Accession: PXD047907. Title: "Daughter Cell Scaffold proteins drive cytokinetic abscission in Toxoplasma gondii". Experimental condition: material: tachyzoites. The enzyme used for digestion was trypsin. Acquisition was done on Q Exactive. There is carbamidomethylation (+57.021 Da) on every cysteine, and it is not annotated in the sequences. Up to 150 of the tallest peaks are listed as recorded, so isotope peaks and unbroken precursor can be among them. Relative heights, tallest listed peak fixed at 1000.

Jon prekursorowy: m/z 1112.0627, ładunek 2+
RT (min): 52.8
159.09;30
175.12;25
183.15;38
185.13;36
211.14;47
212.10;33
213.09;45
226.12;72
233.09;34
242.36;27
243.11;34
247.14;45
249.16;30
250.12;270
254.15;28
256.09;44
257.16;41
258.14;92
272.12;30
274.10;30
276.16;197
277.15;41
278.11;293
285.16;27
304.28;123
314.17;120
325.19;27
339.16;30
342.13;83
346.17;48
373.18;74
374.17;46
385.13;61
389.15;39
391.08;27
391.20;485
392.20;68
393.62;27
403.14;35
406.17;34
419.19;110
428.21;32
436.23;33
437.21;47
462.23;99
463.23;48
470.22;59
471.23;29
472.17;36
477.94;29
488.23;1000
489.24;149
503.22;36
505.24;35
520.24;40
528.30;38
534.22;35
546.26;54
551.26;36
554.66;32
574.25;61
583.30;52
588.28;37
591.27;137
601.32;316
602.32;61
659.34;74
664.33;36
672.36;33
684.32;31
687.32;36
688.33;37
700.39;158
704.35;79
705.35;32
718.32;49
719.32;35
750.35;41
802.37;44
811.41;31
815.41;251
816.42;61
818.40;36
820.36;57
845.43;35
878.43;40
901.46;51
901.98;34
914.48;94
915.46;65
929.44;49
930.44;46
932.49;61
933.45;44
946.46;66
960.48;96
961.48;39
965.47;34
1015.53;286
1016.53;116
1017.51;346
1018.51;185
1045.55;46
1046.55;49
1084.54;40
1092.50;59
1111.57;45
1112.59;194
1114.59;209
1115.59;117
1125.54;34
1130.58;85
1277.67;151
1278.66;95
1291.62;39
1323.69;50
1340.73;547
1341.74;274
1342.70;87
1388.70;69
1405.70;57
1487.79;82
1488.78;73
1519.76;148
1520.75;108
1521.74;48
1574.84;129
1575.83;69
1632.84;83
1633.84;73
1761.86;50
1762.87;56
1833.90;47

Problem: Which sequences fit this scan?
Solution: NYLAELNQYVTVDVLPDEK
Assignment confidence: 99%

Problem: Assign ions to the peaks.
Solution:
488.23 y4
391.20 b3
601.32 y5
278.11 b2
1015.53 y9
250.12 a2
815.41 y7
1114.59 y10
276.16 y2
700.39 y6
1277.67 y11
489.24 y4 isotope
1519.76 y13
591.27 b5
314.17 LAE internal
1115.59 y10 isotope
1016.53 y9 isotope
1520.75 y13 isotope
462.23 b4
914.48 y8
258.14 y2-H2O
342.13 PDE internal
1632.84 y14
704.35 b6
373.18 b3-H2O
1633.84 y14 isotope
1388.70 y12-NH3
392.20 b3 isotope
946.46 b8
816.42 y7 isotope
574.25 b5-NH3
602.32 y5 isotope
1092.50 b9-NH3
470.22 y4-H2O
1405.70 y12
1762.87 y15 isotope
583.30 y5-H2O
1761.86 y15
929.44 b8-NH3
463.23 b4 isotope
1521.74 y13 2nd isotope
211.14 LP internal
930.44 b8-NH3 isotope
374.17 b3-NH3
213.09 PD internal
277.15 YL internal
1291.62 b11-H2O
183.15 LP-CO internal
818.40 b7
687.32 b6-NH3
185.13 LA internal
505.24 NQYV internal
243.11 NQ internal
406.17 NQY internal
428.21 AELN internal
705.35 b6 isotope
249.16 YL-CO internal
471.23 y4-H2O isotope

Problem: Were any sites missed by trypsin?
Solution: No, none.